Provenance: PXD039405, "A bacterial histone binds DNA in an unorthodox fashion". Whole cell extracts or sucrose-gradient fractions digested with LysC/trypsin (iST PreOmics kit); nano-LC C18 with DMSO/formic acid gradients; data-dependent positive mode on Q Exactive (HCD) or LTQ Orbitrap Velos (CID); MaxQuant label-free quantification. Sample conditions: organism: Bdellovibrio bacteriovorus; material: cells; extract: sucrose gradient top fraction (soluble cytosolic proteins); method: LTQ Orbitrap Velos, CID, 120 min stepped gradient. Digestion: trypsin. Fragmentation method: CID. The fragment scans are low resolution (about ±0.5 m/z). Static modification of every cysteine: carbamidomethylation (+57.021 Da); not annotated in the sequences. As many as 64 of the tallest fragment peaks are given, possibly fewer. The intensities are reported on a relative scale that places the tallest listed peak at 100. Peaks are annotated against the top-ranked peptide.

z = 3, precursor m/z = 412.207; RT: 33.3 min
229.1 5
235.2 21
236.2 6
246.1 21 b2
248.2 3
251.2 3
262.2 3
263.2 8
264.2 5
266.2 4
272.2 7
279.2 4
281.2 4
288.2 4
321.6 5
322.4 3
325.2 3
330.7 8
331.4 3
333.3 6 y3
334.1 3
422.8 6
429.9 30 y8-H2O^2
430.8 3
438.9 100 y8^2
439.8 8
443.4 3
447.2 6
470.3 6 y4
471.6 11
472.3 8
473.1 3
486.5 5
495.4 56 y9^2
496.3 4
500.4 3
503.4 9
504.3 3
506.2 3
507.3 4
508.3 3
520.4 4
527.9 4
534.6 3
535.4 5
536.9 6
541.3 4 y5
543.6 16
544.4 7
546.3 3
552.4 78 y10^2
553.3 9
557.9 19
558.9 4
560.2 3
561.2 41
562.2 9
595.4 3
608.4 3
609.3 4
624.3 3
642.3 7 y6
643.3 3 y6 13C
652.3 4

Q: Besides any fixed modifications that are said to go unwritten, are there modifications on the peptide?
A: Modifications to report: none.

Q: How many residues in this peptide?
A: It contains 11 residues.

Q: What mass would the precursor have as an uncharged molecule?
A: From (m/z − 1.00728) × 3 we get 1233.599 Da.

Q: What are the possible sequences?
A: MNLPHTAHASR
Est. probability: 99%
Lower-ranked matches: none close

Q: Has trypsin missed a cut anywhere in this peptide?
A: No missed cleavages.

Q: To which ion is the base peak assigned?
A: The ion y8^2 gives the peak at m/z 438.9; it corresponds to the last 8 residues (PHTAHASR), charge 2+.